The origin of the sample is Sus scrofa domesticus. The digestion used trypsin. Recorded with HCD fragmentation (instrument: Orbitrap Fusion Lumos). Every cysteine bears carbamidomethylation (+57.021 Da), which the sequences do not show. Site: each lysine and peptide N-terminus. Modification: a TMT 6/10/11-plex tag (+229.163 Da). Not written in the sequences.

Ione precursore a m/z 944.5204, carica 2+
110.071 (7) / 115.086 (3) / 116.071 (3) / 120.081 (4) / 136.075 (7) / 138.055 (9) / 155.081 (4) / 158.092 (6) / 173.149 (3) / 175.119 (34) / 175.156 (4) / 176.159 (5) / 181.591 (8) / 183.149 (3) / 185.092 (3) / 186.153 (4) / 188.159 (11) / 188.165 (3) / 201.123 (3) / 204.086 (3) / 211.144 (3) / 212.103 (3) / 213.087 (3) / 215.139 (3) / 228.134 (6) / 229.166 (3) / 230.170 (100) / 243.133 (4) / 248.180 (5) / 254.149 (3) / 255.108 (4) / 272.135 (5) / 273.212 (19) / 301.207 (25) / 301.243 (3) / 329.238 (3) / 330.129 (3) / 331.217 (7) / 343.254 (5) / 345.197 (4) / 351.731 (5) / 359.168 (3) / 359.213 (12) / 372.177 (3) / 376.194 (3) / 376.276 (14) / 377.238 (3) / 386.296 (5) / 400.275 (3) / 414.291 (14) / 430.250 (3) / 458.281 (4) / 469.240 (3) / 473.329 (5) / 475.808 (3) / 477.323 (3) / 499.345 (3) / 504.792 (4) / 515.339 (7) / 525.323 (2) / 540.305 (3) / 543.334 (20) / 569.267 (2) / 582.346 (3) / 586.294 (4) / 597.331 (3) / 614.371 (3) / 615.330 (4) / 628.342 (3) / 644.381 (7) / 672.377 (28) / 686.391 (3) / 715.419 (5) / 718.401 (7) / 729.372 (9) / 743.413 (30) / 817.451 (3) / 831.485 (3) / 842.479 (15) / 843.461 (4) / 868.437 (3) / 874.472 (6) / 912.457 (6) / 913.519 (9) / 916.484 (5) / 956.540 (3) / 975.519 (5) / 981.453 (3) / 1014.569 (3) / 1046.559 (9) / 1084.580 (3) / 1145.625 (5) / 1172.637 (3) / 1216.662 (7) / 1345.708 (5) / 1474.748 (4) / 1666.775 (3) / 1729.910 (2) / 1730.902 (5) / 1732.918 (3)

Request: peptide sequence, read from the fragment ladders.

Given a precursor m/z of 944.5204 and a charge of 2+, the neutral mass equals 1887.026 Da.

y series, read from the C-terminus, starting from water plus a proton (19.018):
y1 175.119: +156.101 = R
y3 376.194: +201.075 = tentatively N + S, order unknown
y? 817.451: +441.257 = an unassigned stretch
y? 874.472: +57.021 = G
y? 975.519: +101.047 = T
y? 1046.559: +71.040 = A
y? 1145.625: +99.066 = V
y? 1216.662: +71.037 = A
y? 1345.708: +129.046 = E
y? 1474.748: +129.040 = E
What is left from the last y ion to MH+: 413.29 = tentatively A + L/I, after taking off the terminal +229.16, order unknown

b series, reading in from the N-terminus, initial value a proton (1.007):
b1 301.207: +300.200 = A with the terminal +229.16
b2 414.291: +113.084 = L/I
b3 543.334: +129.043 = E
b4 672.377: +129.043 = E
b5 743.413: +71.036 = A
b6 842.479: +99.066 = V
b7 913.519: +71.040 = A
b8 1014.569: +101.050 = T
b10 1172.637: +158.068 = tentatively A + S, or G + T, order unknown

b 1172.637 plus y 817.451 differs from the neutral mass plus two protons by 101.05 = T
b 1172.637 plus y 376.194 differs from the neutral mass plus two protons by 340.21 = an unassigned stretch

These singly charged ions give only part of the sequence: ALEEAVATGT{340.21}{201.075}R. L stands for leucine or isoleucine, which have the same mass.

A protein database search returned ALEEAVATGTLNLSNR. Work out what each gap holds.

340.21 = LNL (calculated 340.211)
201.075 = SN (calculated 201.075)
Its calculated mass is 1887.026 Da, and the precursor gives 1887.026.

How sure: very strong, 99%
Annotated peaks:
  158.092 y1-NH3+
  175.119 y1+
  201.123 internal-LS
  215.139 internal-TL
  228.134 internal-LN
  230.170 whole tag
  243.133 internal-LE
  272.135 y2-NH3+
  273.212 a1+
  301.207 b1+
  330.129 internal-EEA
  359.168 y3-NH3+
  372.177 internal-LEE
  376.194 y3+
  386.296 a2+
  414.291 b2+
  515.339 a3+
  525.323 b3-H2O+
  543.334 b3+
  586.294 y5-NH3+
  644.381 a4+
  672.377 b4+
  715.419 a5+
  743.413 b5+
  817.451 y7+
  842.479 b6+
  874.472 y8+
  913.519 b7+
  975.519 y9+
  1014.569 b8+
  1046.559 y10+
  1145.625 y11+
  1172.637 b10+
  1216.662 y12+
  1345.708 y13+
  1474.748 y14+